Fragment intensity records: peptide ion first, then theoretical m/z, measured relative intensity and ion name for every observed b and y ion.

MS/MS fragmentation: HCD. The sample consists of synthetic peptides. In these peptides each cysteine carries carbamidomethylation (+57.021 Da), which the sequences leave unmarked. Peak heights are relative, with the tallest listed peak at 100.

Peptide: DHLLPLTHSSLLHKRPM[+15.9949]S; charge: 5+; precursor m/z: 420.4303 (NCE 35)
106.050 12 y1
240.134 6 b4++
253.093 92 b2
333.192 5 y8+++
350.138 4 y3
366.177 100 b3
386.200 12 y6++
395.727 1 b7++
436.900 11 y11+++
442.742 3 y7++
443.250 3 b12+++
470.582 9 y12+++
479.261 17 b4
499.284 2 y8++
506.239 6 y4
508.277 7 y13+++
540.628 8 y14+++
542.800 3 y9++
576.314 1 b5
578.322 1 y15+++
586.316 13 y10++
634.334 12 y5
654.846 8 y11++
664.372 1 b12++
705.370 9 y12++
761.912 4 y13++
771.393 7 y6
790.446 3 b7
884.477 2 y7
1171.625 1 y10

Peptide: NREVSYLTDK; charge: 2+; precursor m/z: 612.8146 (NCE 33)
147.113 98 y1
262.140 100 y2
271.151 8 b2
363.187 80 y3
375.182 3 b6++
400.194 11 b3
476.271 23 y4
482.248 12 b8++
499.262 17 b4
586.294 30 b5
639.335 5 y5
726.367 13 y6
749.358 94 b6
825.435 10 y7
862.442 82 b7
954.478 9 y8
963.489 38 b8
1078.516 67 b9

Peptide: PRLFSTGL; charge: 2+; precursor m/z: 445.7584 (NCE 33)
132.102 100 y1
189.123 98 y2
254.161 30 b2
290.171 9 y3
301.176 6 b5++
367.245 16 b3
514.314 52 b4
601.346 42 b5
702.393 38 b6
759.415 92 b7
793.457 7 y7

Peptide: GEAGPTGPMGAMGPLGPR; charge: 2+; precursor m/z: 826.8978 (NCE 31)
175.119 2 y1
187.071 12 b2
258.108 4 b3
272.172 6 y2
315.130 7 b4
329.193 11 y3
513.230 5 b6
539.330 10 y5
542.276 14 y11++
570.252 6 b7
570.786 12 y12++
596.352 31 y6
621.310 3 y13++
669.836 40 y14++
698.347 21 y15++
727.392 27 y7
733.866 5 y16++
798.429 16 y8
855.451 51 y9
926.404 1 b11
986.491 13 y10
1083.544 100 y11
1140.565 75 y12
1241.613 23 y13
1338.666 19 y14
1395.687 6 y15
1466.724 2 y16

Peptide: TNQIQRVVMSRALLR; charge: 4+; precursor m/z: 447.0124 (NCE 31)
175.119 10 y1
216.098 8 b2
344.156 2 b3
358.232 2 y6++
400.917 11 y10+++
423.753 13 y7++
443.603 42 y11+++
472.324 3 y4
473.287 10 y8++
481.298 42 y12+++
522.821 6 y9++
523.984 100 y13+++
561.998 83 y14+++

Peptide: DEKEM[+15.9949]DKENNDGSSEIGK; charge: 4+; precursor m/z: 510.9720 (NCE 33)
147.113 25 y1
204.134 89 y2
245.077 21 b2
267.150 17 y5++
317.218 79 y3
417.172 8 b10+++
446.261 34 y4
455.514 7 b11+++
502.214 35 b4
510.733 17 y10++
533.293 100 y5
568.232 29 b9++
620.325 50 y6
625.254 28 b10++
649.250 10 b5
677.346 64 y7
682.767 17 b11++
764.277 11 b6
792.373 10 y8

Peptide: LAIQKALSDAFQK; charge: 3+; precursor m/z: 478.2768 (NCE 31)
147.113 18 y1
185.128 77 b2
275.171 19 y2
277.687 1 b5++
298.213 4 b3
348.172 2 y6++
422.240 20 y3
426.271 2 b4
493.277 41 y4
504.280 37 y9++
554.366 8 b5
568.309 26 y10++
608.304 24 y5
624.851 62 y11++
660.370 100 y12++
695.336 70 y6
738.487 2 b7
808.420 44 y7
879.457 78 y8
940.546 1 b9
1007.552 58 y9
1011.583 1 b10
1135.611 7 y10